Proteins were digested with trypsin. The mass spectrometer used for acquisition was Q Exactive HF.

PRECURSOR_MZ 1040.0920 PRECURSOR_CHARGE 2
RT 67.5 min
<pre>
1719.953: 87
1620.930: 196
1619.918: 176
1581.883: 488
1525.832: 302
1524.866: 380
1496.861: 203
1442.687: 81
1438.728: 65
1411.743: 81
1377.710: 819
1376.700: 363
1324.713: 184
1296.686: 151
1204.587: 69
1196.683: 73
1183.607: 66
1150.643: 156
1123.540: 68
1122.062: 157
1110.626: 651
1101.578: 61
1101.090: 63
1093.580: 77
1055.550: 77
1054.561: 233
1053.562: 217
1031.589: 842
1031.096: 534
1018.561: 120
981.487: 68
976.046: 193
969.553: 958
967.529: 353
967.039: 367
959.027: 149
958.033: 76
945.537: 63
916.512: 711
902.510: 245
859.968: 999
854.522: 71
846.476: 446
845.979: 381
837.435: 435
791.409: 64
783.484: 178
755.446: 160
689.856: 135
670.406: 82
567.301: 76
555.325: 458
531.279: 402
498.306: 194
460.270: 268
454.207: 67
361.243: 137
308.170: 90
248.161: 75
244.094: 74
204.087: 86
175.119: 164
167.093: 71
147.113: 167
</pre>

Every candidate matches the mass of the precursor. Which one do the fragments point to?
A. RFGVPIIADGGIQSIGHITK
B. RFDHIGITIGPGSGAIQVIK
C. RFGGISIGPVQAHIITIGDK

Choose A, RFGVPIIADGGIQSIGHITK. Ion types: b and y; matched: 21 for A, 4 for B and 2 for C.

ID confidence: 99%
Peak labels:
- y(1), 147.113
- y(2), 248.161
- y(3), 361.243
- y(4), 498.306
- y(5), 555.325
- y(7), 755.446
- y(11), 1110.626
- y(13), 1296.686
- y(16), 1619.918
- b(4), 460.270
- b(6), 670.406
- b(7), 783.484
- b(8), 854.522
- b(9), 969.553
- b(12), 1196.683
- b(13), 1324.713
- b(15), 1524.866
- b(16), 1581.883
- b(17)++, 859.968
- b(18)++, 916.512
- b(19)++, 967.039
- y(11)-NH3, 1093.580
- b(19)-H2O++, 958.033
- a(15), 1496.861
- p-H2O++, 1031.096
- p-NH3++, 1031.589
- internal ADG, 244.094
- internal IGH, 308.170
- y(16) M+1, 1620.930